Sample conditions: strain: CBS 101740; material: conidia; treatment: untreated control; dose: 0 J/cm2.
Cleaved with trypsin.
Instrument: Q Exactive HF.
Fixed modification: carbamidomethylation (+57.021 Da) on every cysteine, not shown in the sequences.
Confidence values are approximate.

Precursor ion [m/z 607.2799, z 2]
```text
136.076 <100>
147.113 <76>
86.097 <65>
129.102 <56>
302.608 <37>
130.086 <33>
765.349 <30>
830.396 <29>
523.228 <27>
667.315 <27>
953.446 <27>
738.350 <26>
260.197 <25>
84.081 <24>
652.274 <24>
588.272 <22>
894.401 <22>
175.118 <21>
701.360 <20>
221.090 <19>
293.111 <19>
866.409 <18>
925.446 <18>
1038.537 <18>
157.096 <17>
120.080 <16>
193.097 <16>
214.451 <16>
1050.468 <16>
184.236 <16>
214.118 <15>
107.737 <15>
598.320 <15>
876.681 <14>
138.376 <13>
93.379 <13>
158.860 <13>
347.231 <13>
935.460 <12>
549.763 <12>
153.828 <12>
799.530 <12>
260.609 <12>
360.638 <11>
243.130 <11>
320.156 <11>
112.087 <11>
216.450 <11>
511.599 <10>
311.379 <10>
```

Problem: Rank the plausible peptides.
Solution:
1. VGYELENM(+15.99)SR, probability 0.99

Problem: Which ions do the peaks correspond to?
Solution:
ion	m/z
immonium L/I	86.097
immonium R-NH3	112.087
a2	129.102
immonium Y	136.076
b2	157.096
y1	175.118
b3	320.156
y4	523.228
y5-CH4SO	588.272
y5	652.274
y6	765.349
y7-CH4SO	830.396
y7	894.401
Looks chimeric with: RYEAFAQSLK/2 at m/z 606.82, with y1 147.113, y2 260.197, b5 667.315, b6 738.350, b7 866.409, b8 953.446